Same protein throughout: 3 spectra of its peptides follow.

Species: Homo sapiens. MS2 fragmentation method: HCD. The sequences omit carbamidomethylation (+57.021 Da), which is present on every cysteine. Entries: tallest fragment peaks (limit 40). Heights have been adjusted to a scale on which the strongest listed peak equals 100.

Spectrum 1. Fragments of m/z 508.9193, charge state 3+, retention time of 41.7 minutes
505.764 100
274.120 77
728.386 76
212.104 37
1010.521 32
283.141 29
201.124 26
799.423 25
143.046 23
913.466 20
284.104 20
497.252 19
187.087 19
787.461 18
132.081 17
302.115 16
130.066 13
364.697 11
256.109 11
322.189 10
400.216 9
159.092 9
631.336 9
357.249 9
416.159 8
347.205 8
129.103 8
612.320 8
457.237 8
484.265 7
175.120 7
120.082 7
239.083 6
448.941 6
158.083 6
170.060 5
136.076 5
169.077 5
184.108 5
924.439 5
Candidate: DWGGVPNAPFHTAR (99%)
Identified fragments: 120.082 immonium F | 159.092 immonium W | 175.120 y1 | 184.108 int. PN-CO | 212.104 int. PN | 274.120 a2 | 283.141 int. PNA | 284.104 b2-H2O | 302.115 b2 | 347.205 y3 | 364.697 y6++ | 400.216 y7++ | 416.159 b4 | 457.237 y8++ | 484.265 y4 | 497.252 y9-NH3++ | 505.764 y9++ | 612.320 y12++ | 631.336 y5 | 728.386 y6 | 799.423 y7 | 913.466 y8 | 1010.521 y9

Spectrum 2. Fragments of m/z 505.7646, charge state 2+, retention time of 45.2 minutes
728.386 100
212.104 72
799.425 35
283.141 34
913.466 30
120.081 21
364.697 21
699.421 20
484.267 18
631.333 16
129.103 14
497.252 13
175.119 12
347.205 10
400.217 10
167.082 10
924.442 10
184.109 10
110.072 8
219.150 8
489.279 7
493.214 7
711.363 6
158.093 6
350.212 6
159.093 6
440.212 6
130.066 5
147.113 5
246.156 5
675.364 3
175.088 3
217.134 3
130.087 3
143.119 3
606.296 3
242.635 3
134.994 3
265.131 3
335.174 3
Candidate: PNAPFHTAR (99%)
Identified fragments: 110.072 immonium H | 120.081 immonium F | 158.093 y1-NH3 | 175.119 y1 | 184.109 a2 | 212.104 b2 | 242.635 y4++ | 246.156 y2 | 265.131 b3-H2O | 283.141 b3 | 347.205 y3 | 364.697 y6++ | 400.217 y7++ | 484.267 y4 | 497.252 precursor-NH3++ | 631.333 y5 | 711.363 y6-NH3 | 728.386 y6 | 799.425 y7 | 913.466 y8

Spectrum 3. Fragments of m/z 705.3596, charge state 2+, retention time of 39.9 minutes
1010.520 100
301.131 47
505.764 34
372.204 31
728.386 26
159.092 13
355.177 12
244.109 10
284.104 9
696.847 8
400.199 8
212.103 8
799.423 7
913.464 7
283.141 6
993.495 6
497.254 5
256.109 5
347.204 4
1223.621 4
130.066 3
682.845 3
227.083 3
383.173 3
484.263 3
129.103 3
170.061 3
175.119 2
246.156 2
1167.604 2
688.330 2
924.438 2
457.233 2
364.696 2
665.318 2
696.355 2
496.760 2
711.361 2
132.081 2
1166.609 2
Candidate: WGGVPNAPFHTAR (99%)
Identified fragments: 159.092 immonium W | 175.119 y1 | 212.103 int. PN | 244.109 b2 | 246.156 y2 | 283.141 int. PNA | 301.131 b3 | 347.204 y3 | 364.696 y6++ | 372.204 a4 | 400.199 b4 | 457.233 y8++ | 484.263 y4 | 496.760 y9-H2O++ | 497.254 b5 | 505.764 y9++ | 696.355 precursor-H2O++ | 696.847 precursor-NH3++ | 711.361 y6-NH3 | 728.386 y6 | 799.423 y7 | 913.464 y8 | 993.495 y9-NH3 | 1010.520 y9 | 1166.609 y11 | 1167.604 y11 M+1 | 1223.621 y12

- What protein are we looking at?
  Tartrate-resistant acid phosphatase type 5 (ACP5, P13686).

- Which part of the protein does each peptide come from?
  DWGGVPNAPFHTAR (33-46), WGGVPNAPFHTAR (34-46), PNAPFHTAR (38-46).

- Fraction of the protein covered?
  Of 325 residues, they cover 14 (4%).